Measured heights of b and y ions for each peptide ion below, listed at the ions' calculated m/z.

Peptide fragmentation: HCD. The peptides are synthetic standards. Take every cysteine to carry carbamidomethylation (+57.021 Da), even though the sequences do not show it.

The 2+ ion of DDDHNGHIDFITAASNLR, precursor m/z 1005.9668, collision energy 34
#1 175.119; 26% y1
#2 288.203; 8% y2
#3 402.246; 7% y3
#4 483.147; 36% b4
#5 489.278; 14% y4
#6 560.315; 16% y5
#7 583.729; 3% b10(2+)
#8 597.190; 30% b5
#9 631.352; 17% y6
#10 654.211; 26% b6
#11 732.400; 50% y7
#12 764.897; 9% y14(2+)
#13 791.270; 39% b7
#14 833.426; 31% y15(2+)
#15 845.484; 28% y8
#16 890.940; 15% y16(2+)
#17 904.354; 14% b8
#18 948.453; 6% y17(2+)
#19 992.552; 75% y9
#20 1019.381; 24% b9
#21 1107.579; 100% y10
#22 1166.450; 10% b10
#23 1220.663; 79% y11
#24 1279.534; 8% b11
#25 1357.722; 36% y12
#26 1414.744; 61% y13
#27 1528.787; 27% y14

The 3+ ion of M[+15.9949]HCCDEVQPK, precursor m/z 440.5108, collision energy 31
#1 122.586; 1% y2(2+)
#2 143.054; 1% b2(2+)
#3 147.113; 20% y1
#4 186.616; 1% y3(2+)
#5 236.150; 2% y4(2+)
#6 244.166; 100% y2
#7 285.102; 22% b2
#8 358.185; 2% y6(2+)
#9 372.224; 14% y3
#10 445.132; 2% b3
#11 471.293; 39% y4
#12 474.654; 1% b7(2+)
#13 600.335; 20% y5
#14 715.362; 8% y6

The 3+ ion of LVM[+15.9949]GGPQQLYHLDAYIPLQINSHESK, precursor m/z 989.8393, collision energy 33
#1 147.113; 5% y1
#2 213.160; 16% b2
#3 234.145; 3% y2
#4 360.195; 10% b3
#5 363.187; 2% y3
#6 417.217; 2% b4
#7 471.736; 2% y8(2+)
#8 474.238; 3% b5
#9 500.246; 6% y4
#10 576.804; 12% y10(2+)
#11 587.278; 10% y5
#12 633.346; 3% y11(2+)
#13 701.321; 16% y6
#14 734.866; 3% b13(2+)
#15 770.385; 5% b14(2+)
#16 814.405; 17% y7
#17 827.408; 4% b8
#18 942.464; 12% y8
#19 1055.548; 10% y9
#20 1103.555; 3% b10
#21 1152.601; 100% y10
#22 1247.640; 3% y21(2+)
#23 1265.685; 9% y11
#24 1304.661; 5% y23(2+)
#25 1353.698; 2% b12
#26 1428.748; 4% y12
#27 1499.785; 4% y13
#28 1539.762; 5% b14
#29 1614.812; 8% y14
#30 1702.826; 4% b15
#31 1727.896; 2% y15
#32 1864.955; 2% y16